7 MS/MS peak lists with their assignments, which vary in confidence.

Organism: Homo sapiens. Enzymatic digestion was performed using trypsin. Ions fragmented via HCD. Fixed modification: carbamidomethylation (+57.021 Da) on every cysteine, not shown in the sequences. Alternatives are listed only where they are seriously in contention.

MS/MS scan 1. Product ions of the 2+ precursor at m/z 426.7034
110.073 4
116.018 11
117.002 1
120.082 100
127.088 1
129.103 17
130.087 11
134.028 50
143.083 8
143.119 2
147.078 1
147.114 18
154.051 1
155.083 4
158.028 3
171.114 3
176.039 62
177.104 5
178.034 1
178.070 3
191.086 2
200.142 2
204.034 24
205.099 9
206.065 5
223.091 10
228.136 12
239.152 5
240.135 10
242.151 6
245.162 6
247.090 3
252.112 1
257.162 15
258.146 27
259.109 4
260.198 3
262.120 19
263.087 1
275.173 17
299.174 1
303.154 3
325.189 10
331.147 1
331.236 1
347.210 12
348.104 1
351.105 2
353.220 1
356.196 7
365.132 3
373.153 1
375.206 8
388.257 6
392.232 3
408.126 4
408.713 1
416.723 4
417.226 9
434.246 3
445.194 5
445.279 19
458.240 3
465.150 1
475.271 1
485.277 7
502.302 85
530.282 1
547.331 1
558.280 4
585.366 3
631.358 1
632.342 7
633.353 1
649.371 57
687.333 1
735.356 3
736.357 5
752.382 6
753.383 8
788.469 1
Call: [+43.0058]-CFGGLQK, 90%
Peak annotations:
immonium F	120.082
y5	502.302
y6	649.371
y2-17	258.146
internal FGG	262.120
y4	445.279
y1	147.114
y2	275.173
y1-18	129.103
y2-18	257.162
internal GGL	228.136
y1-17	130.087
y6^2	325.189
internal FG	205.099
internal FGGL	375.206
y6-17	632.342
y5-17	485.277
internal GGLQ	356.196
internal LQ	242.151
y3	388.257
internal FG-28	177.104
internal GL	171.114
internal GL-28	143.119
internal GLQ	299.174

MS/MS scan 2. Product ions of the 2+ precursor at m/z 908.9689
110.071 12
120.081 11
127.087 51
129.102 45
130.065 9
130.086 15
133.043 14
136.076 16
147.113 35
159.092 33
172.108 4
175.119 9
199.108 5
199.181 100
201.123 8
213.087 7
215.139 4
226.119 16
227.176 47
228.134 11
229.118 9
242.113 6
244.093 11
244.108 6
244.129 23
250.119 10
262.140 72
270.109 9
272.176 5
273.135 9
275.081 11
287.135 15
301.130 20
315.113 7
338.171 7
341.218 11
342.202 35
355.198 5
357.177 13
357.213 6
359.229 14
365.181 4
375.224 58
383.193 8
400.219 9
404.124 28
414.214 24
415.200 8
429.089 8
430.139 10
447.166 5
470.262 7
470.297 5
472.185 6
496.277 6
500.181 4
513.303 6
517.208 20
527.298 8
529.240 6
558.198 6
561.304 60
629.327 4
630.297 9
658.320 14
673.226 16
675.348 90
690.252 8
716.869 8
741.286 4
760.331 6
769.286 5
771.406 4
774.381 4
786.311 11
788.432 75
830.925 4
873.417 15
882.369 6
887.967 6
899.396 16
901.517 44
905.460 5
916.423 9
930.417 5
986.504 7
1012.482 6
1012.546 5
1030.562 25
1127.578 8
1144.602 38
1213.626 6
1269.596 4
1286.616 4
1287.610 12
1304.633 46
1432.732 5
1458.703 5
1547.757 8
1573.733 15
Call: [+43.0058]-ILDKCNEIINWLDK, 99%
Peak annotations:
internal II-28	199.181
y5	675.348
y6	788.432
y2	262.140
y4	561.304
y3	375.224
internal II	227.176
y10	1304.633
a1	129.102
y7	901.517
y9	1144.602
y1	147.113
immonium W	159.092
internal CNE	404.124
y8	1030.562
internal INW	414.214
y2-18	244.129
internal NW	301.130
internal CNEI	517.208
b7-17	899.396
y1-17	130.086
immonium C(cam)	133.043
y5-17	658.320
internal NEI	357.177
y10-17	1287.610
internal NE	244.093
internal IIN	341.218
internal IN	228.134
internal CN	275.081
b7	916.423
internal LD	229.118
internal NW-28	273.135
internal IINW	527.298
y12	1547.757
y9-17	1127.578
y11^2	716.869
internal LD-28	201.123
internal WLD	415.200
internal NEII	470.262
internal NWLD	529.240
a3	357.213
b8-17	1012.482
b4	513.303
b4-17	496.277
y11	1432.732
y8-18	1012.546
y12^2	774.381
y6-17	771.406
y13^2	830.925
y10-18	1286.616

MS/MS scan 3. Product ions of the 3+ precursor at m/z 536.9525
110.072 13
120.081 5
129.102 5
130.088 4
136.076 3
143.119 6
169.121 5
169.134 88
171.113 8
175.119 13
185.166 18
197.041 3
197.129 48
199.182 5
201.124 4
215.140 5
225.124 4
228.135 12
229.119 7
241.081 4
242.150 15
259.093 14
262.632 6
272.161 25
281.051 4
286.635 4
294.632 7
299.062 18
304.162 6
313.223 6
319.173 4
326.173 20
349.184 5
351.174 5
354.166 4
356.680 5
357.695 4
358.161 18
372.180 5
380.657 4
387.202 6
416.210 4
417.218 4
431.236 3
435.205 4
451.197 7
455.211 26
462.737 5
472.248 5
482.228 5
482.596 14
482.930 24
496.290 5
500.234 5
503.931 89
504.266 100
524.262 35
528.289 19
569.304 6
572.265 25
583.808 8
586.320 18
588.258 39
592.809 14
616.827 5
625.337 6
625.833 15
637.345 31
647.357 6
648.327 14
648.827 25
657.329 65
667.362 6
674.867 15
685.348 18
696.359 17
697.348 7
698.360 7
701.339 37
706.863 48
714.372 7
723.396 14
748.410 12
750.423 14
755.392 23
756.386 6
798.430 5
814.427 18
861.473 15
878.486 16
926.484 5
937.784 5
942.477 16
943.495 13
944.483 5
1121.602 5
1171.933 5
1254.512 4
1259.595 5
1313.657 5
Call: VPVEEIQIIHM[+15.9949]ER, 99%
Peak annotations:
y12^3 isotope	504.266
y12^3	503.931
a2	169.134
y10^2	657.329
y11^2	706.863
b2	197.129
y4	588.258
y5	701.339
y4-64	524.262
y5-64	637.345
internal PVEE	455.211
y10-17^2	648.827
y12^2	755.392
internal PVE	326.173
y8^2	528.289
y6	814.427
internal VEE	358.161
internal PVEEIQ	696.359
y7	942.477
y7-64	878.486
y11-64^2	674.867
y12-64^2	723.396
y6-64	750.423
y9^2	592.809
y10-18^2	648.327
y1	175.119
immonium H	110.072
y9-18^2	583.808
y3	451.197
y11-17^2	698.360
y4^2	294.632
y3-64	387.202
y4-64^2	262.632
b6	667.362
y2	304.162
y10	1313.657
y8-64^2	496.290
y7-18^2	462.737
y5^2	351.174
internal EEIQ	500.234
y5-64^2	319.173

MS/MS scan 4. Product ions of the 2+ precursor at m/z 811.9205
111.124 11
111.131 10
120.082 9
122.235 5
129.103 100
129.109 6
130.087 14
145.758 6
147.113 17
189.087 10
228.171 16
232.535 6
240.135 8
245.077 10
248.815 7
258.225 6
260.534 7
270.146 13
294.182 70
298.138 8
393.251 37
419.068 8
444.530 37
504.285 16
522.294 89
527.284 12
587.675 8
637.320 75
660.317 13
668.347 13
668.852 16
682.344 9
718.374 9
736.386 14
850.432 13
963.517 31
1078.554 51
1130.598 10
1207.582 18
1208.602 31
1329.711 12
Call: TSVKEDLNVN[+0.9840]EVFK, 99%
Peak annotations:
y1-18	129.103
y4	522.294
y5	637.320
y2	294.182
y3	393.251
y8	963.517
y10	1207.582
y1	147.113
internal VK	228.171
y11^2 isotope	668.852
y4-18	504.285
y6	736.386
y1-17	130.087
y7	850.432
b6	660.317
b3-18	270.146
y11^2	668.347
b5-18	527.284
internal ED	245.077
b2	189.087
y6-18	718.374
immonium F	120.082

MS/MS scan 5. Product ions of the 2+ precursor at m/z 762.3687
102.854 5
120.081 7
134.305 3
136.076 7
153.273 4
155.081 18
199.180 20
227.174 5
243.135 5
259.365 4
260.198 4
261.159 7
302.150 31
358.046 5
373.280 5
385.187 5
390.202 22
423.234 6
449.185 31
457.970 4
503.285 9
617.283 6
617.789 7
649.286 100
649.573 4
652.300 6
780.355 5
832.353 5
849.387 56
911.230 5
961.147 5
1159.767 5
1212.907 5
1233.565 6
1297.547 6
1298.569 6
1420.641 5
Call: LLEGN[+0.9840]FSLCVENK, 75% / LLEGNFSLCVENK as its M+1 isotope, 5%
Deamidation and a 13C precursor both add about 1 Da.
Peak annotations for the first candidate:
y5	649.286
y3	390.202
a2	199.180
immonium F	120.081
y2	261.159
b2	227.174

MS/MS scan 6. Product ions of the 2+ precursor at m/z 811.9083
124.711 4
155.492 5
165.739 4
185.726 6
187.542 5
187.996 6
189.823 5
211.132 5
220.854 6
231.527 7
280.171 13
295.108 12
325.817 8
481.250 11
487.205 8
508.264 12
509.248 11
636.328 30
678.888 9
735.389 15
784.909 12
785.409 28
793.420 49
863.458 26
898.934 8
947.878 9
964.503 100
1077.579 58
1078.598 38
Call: DNTTLLTQVQTTMR as its M+1 isotope, 55% / DN[+0.9840]TTLLTQVQTTMR, 35%
Deamidation and a 13C precursor both add about 1 Da.
Peak annotations for the first candidate:
y8	964.503
y9	1077.579
y6	735.389
y4	508.264

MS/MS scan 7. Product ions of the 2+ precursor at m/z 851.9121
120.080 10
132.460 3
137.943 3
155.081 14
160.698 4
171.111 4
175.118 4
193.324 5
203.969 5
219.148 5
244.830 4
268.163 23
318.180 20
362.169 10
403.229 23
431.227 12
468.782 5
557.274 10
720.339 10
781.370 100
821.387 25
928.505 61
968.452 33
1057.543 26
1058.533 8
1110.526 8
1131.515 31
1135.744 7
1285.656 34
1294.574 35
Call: [+42.0106]-VPGLYYFTYHASSR, 99%
Peak annotations:
y13^2	781.370
y10	1294.574
y8	968.452
y9	1131.515
y7	821.387
a3	268.163
internal PG	155.081
internal PGLY	431.227
y5	557.274
immonium F	120.080
y6	720.339
internal GL	171.111
y1	175.118